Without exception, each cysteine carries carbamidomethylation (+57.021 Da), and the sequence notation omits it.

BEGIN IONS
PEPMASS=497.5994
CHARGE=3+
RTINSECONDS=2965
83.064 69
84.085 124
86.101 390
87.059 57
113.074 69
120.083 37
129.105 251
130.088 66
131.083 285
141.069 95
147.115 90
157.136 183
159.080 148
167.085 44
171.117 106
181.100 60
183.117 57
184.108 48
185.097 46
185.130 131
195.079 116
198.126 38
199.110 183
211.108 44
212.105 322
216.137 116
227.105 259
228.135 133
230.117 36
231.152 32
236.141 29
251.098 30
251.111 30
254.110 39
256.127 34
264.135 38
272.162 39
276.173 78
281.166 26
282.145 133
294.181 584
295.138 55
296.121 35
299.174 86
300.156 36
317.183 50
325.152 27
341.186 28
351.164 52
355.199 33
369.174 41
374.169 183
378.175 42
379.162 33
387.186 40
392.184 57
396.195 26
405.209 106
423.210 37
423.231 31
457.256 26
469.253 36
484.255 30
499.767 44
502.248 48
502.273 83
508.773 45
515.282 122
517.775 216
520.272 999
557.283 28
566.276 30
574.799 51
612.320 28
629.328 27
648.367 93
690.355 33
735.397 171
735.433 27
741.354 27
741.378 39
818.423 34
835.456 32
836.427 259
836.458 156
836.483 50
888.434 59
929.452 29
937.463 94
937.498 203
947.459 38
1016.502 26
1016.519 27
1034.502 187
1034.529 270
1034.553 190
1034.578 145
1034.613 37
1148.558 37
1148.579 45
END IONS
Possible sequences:
- ASAINPTTSKPEFK 0.99
Molecular formula: C66H107N17O22; Calculated mass: 1489.7777 Da; Explained intensity: 47%; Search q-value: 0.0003; From protein: Leucine--tRNA ligase (leuS, A0ABD7CF52); Organism: Helicobacter pylori; Residues whose order the peaks leave open: A1-A3
Peak assignments: y4+ = 520.272, y2+ = 294.181, b3-H2O+ = 212.105, a2+ = 131.083, y9++ = 517.775, y8+ = 937.498, y9+ = 1034.553, int PEF = 374.169, y6+ = 735.397, y7+ = 836.458, int PTT-H2O = 282.145, int PTTSK = 515.282, y3-H2O+ = 405.209, y5+ = 648.367, y1+ = 147.115, int AIN = 299.174, y4-H2O+ = 502.273, y1-NH3+ = 130.088, y10++ = 574.799, int TSK = 317.183, y9-H2O++ = 508.773, y10+ = 1148.579, int PTTS = 387.186, int SAI = 272.162, imm. F = 120.083, int PTT = 300.156, y8++ = 469.253, b3+ = 230.117, int KPE = 355.199, y3+ = 423.231

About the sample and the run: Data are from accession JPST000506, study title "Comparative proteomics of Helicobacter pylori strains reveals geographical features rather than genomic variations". The sample: organism: Helicobacter pylori. Proteolysis: trypsin.